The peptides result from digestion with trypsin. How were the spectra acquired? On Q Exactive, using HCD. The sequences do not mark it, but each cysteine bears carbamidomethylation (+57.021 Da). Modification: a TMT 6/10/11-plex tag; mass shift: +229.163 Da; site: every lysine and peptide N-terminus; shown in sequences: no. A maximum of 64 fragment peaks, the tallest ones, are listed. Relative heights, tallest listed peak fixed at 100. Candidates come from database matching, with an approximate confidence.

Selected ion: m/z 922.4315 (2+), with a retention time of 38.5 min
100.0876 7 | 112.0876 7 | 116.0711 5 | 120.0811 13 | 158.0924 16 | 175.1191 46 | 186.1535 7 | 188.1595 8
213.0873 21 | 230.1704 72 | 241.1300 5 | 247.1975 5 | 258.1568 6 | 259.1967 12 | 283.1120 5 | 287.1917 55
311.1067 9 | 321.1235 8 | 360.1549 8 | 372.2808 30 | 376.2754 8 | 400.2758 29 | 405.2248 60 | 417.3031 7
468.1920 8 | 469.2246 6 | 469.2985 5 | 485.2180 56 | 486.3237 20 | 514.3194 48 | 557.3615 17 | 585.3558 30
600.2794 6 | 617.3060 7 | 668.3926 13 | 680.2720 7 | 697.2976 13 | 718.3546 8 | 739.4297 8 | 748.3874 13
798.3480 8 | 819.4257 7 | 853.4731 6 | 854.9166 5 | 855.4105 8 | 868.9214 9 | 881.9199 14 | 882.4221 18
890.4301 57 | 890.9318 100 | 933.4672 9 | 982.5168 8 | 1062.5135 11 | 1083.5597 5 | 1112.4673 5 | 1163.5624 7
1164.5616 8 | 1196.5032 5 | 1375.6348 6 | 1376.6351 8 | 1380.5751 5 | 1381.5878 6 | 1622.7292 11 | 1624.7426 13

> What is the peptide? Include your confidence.
GLNAM(diox)ANETPDFM(ox)R (0.90)

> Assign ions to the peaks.
175.1191: y(1)
469.2246: y(3)
287.1917: b(1)
400.2758: b(2)
514.3194: b(3)
585.3558: b(4)
748.3874: b(5)
819.4257: b(6)
933.4672: b(7)
1062.5135: b(8)
1163.5624: b(9)
1375.6348: b(11)
158.0924: y(1)-17
258.1568: y(2)-64
405.2248: y(3)-64
617.3060: y(5)-64
718.3546: y(6)-64
259.1967: a(1)
372.2808: a(2)
486.3237: a(3)
557.3615: a(4)
890.4301: prec-64^2+
360.1549: internal PDF
112.0876: R-17 immonium
120.0811: F immonium
230.1704: whole tag
890.9318: prec-64^2+ isotope
1164.5616: b(9) isotope
1376.6351: b(11) isotope

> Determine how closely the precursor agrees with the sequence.
The mass error is +2.2 ppm, as the calculated m/z is 922.4294.